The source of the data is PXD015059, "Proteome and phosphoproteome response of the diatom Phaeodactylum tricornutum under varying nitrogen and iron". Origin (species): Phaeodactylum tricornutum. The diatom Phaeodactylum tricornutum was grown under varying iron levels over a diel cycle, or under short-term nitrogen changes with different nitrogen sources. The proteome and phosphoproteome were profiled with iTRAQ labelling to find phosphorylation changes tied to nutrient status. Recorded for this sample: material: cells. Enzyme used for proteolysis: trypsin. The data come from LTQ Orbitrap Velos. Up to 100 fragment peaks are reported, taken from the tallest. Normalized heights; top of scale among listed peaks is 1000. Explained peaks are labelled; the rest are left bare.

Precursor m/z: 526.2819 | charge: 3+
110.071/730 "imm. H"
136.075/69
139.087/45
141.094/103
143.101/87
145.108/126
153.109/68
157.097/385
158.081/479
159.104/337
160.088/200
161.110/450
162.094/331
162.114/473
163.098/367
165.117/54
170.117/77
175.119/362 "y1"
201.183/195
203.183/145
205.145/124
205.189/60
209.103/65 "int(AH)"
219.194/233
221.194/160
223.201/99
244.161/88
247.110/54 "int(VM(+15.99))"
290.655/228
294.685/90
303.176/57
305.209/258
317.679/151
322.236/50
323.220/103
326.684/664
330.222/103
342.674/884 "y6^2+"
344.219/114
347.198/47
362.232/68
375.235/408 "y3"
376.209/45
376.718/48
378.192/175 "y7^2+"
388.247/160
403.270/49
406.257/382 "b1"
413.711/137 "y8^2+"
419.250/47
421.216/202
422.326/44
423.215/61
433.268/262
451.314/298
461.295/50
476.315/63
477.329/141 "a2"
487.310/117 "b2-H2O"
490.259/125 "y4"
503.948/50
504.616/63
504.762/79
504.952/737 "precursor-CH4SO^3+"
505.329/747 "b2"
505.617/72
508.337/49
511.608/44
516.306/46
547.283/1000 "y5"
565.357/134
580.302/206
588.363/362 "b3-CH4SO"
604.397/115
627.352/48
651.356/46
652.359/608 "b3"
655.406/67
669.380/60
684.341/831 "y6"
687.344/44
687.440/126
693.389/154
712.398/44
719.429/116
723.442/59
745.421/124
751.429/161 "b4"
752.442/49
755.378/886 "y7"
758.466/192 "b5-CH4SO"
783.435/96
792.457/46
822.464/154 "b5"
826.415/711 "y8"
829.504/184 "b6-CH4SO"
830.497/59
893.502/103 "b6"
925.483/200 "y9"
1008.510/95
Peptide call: (+304.21)-TVM(+15.99)VAAHGN(+0.98)SLR
Probability: 0.99
Calculated mass: 1575.8346 Da
Precursor mass error: -6.8 ppm
Explained intensity: 51%
Bond coverage: 10 of 11
Protein match: Phosphoglycerate mutase (PGAM_6, B7FU06)
Protein's organism: Phaeodactylum tricornutum
Precursor neutral mass: 1575.824 Da
Order not shown by the fragments: S10-L11